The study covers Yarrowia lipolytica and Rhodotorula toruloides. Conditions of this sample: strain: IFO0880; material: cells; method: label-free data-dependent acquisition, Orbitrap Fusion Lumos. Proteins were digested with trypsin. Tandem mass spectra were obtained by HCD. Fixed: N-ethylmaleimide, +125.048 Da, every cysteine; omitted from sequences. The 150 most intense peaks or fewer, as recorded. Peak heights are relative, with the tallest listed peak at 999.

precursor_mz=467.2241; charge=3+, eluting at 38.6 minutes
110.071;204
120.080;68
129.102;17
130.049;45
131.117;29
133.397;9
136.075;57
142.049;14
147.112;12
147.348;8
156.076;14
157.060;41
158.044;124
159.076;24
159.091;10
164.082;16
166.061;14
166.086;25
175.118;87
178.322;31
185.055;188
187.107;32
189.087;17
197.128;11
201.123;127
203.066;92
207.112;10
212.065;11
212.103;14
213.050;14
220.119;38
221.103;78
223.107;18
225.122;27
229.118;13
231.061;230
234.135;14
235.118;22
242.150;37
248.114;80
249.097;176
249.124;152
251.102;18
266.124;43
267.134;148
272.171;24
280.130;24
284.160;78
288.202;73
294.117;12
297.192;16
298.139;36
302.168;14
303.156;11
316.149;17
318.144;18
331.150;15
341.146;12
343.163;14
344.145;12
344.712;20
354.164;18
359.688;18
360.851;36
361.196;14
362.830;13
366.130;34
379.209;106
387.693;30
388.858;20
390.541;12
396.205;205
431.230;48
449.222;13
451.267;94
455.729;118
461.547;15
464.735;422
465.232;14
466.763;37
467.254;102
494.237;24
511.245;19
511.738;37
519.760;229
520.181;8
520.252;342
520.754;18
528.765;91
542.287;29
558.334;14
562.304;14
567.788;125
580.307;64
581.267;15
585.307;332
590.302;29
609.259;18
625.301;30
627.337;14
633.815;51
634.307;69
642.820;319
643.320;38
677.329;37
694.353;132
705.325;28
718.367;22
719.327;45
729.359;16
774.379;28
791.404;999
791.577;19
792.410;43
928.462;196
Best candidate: N(+0.98)DLQHPNEYIR (0.99)
Chemical formula: C60H90N18O21; Error: -1.7 ppm; Share of listed intensity explained: 66%; Cleavages seen: 10 of 10; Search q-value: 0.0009; Neutral mass: 1398.650 Da
Annotated peaks: 110.071 Imm-H, 136.075 Imm-Y, 175.118 y1, 201.123 int(DL-CO), 203.066 a2, 212.103 int(PN), 213.050 b2-H2O, 229.118 int(DL), 231.061 b2, 235.118 int(HP), 242.150 int(LQ), 266.124 int(QH), 288.202 y2, 316.149 a3, 341.146 int(PNE), 344.145 b3, 379.209 int(LQH), 387.693 y6-NH3^2, 390.541 y9^3, 396.205 y6^2, 451.267 y3, 455.729 y7-H2O^2, 461.547 prec-NH3^3, 464.735 y7^2, 494.237 int(DLQH), 519.760 y8-H2O^2, 520.252 y8-NH3^2, 520.754 y8-NH3^2+i, 528.765 y8^2, 562.304 y4-H2O, 580.307 y4, 581.267 a5, 585.307 y9^2, 609.259 b5, 633.815 y10-H2O^2, 634.307 y10-NH3^2, 642.820 y10^2, 643.320 y10^2+i, 677.329 y5-NH3, 694.353 y5, 774.379 y6-NH3, 791.404 y6, 792.410 y6+i, 928.462 y7